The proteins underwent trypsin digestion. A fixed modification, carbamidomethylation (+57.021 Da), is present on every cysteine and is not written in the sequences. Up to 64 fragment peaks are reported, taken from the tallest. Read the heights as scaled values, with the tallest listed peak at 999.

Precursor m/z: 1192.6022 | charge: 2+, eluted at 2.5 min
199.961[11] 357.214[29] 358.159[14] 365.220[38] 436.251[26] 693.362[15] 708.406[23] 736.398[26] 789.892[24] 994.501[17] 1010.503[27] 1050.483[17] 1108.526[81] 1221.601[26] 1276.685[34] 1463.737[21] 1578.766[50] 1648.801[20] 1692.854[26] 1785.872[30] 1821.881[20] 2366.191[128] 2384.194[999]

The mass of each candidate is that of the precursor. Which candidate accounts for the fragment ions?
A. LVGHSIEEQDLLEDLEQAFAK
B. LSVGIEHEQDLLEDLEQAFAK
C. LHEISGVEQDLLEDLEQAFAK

The answer is B.

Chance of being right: 0.99
Peaks accounted for:
365.220 → y3
436.251 → y4
693.362 → y6
1276.685 → y11
1648.801 → y14
1785.872 → y15
357.214 → b4
736.398 → b7
1108.526 → b10
1221.601 → b11
1463.737 → b13
1578.766 → b14
789.892 → b14^2+
1010.503 → b18^2+
708.406 → a7
2384.194 → parent
358.159 → int(LED)